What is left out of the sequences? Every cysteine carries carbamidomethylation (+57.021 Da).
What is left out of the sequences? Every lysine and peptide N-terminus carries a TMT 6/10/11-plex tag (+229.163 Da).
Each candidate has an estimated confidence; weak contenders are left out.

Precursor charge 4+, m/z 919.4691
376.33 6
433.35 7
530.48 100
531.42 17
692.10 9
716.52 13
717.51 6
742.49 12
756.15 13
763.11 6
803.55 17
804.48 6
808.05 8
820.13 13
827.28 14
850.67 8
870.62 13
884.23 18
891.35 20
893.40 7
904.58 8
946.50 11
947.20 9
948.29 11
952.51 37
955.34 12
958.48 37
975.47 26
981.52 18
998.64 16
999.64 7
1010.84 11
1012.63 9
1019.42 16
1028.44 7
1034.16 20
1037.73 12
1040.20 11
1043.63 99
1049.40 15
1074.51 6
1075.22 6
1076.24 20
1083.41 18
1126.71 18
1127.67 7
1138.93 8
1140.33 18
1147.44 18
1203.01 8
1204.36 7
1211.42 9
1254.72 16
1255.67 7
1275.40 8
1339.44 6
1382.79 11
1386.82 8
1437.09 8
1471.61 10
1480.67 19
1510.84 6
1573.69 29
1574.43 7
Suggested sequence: QQQQQQQQQQQQQQQQQQHVTSWPGK
Confidence: near certain
Other candidates: none found
Mods: only the fixed ones
Bonds covered: 20 of 25
Protein: Vascular endothelial zinc finger 1 (VEZF1, Q14119)
Measured neutral mass: 3673.847 Da
Residues the ladder does not order: Q1-Q4, Q18-V20
Peak labels: {"376.33": "y1 +K", "433.35": "y2 +G", "530.48": "y3 +P", "716.52": "y4 +W", "803.55": "y5 +S", "904.58": "y6 +T", "763.11": "y11++", "827.28": "y12++ +Q", "891.35": "y13++ +Q", "955.34": "y14++ +Q", "1019.42": "y15++ +Q", "1083.41": "y16++ +Q", "1147.44": "y17++ +Q", "1211.42": "y18++ +Q", "808.05": "y18+++", "1275.40": "y19++ +Q", "850.67": "y19+++", "1339.44": "y20++ +Q", "893.40": "y20+++", "742.49": "b4", "870.62": "b5 +Q", "998.64": "b6 +Q", "1126.71": "b7 +Q", "1254.72": "b8 +Q", "1382.79": "b9 +Q", "692.10": "b9++", "1510.84": "b10 +Q", "756.15": "b10++", "820.13": "b11++ +Q", "884.23": "b12++ +Q", "948.29": "b13++ +Q", "1076.24": "b15++ +QQ", "1140.33": "b16++ +Q", "1204.36": "b17++ +Q", "1437.09": "b21++", "1480.67": "b22++ +S", "1573.69": "b23++ +W", "981.52": "b6-NH3", "531.42": "y3 13C", "717.51": "y4 13C", "804.48": "y5 13C", "999.64": "b6 13C", "1127.67": "b7 13C", "1255.67": "b8 13C"}

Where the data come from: The sample material stems from Homo sapiens. Sample details: run type: fraction series; strain: Jurkat; material: cells; health: T-cell acute lymphoblastic leukemia cell line; time: 4 hours; tmt channels: vehicle (DMSO) x3, ALV1 1 µM, ALV2 1 µM; fraction: 12. The digest was prepared with trypsin. The measurements used Orbitrap Fusion Lumos as the mass spectrometer and CID for fragmentation. Low-resolution MS/MS; allow 0.5 m/z on fragment masses.